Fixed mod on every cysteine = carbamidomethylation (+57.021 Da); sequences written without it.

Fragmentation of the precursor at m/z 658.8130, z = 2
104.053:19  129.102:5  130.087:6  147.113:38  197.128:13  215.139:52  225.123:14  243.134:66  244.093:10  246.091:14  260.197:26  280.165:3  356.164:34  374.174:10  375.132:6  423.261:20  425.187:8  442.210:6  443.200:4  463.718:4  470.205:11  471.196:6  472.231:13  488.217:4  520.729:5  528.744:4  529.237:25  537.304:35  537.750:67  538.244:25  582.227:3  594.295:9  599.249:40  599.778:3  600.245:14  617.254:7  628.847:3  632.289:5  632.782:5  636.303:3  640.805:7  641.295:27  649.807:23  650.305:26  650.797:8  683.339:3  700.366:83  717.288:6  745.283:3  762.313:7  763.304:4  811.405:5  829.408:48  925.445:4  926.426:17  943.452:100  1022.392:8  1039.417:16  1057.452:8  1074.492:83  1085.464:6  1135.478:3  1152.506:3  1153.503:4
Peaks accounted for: 104.053 = imm M | 129.102 = y1-H2O | 130.087 = y1-NH3 | 147.113 = y1 | 215.139 = a2 | 225.123 = b2-H2O | 243.134 = b2 | 244.093 = NE internal | 246.091 = MN internal | 260.197 = y2 | 356.164 = b3-H2O | 374.174 = b3 | 375.132 = MNE internal | 423.261 = y3 | 463.718 = y7-NH3++ | 470.205 = b4-H2O | 472.231 = y7++ | 488.217 = b4 | 528.744 = y8-H2O++ | 529.237 = y8-NH3++ | 537.304 = y4 | 537.750 = y8++ | 594.295 = y9++ | 599.249 = b5-H2O | 617.254 = b5 | 649.807 = prec-H2O++ | 650.305 = prec-NH3++ | 683.339 = y5-NH3 | 700.366 = y5 | 762.313 = b6-H2O | 811.405 = y6-H2O | 829.408 = y6 | 925.445 = y7-H2O | 926.426 = y7-NH3 | 943.452 = y7 | 1039.417 = b8-H2O | 1074.492 = y8 | 1152.506 = b9-H2O | 1153.503 = b9-H2O 13C
Best match: ELMNEYNYLK (very high)
Mods: none
Precursor mass error: -0.3 ppm
Explained intensity: 84%
Stretches of unproven order: none

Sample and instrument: Precursors were fragmented using HCD. The sample consists of synthetic peptides.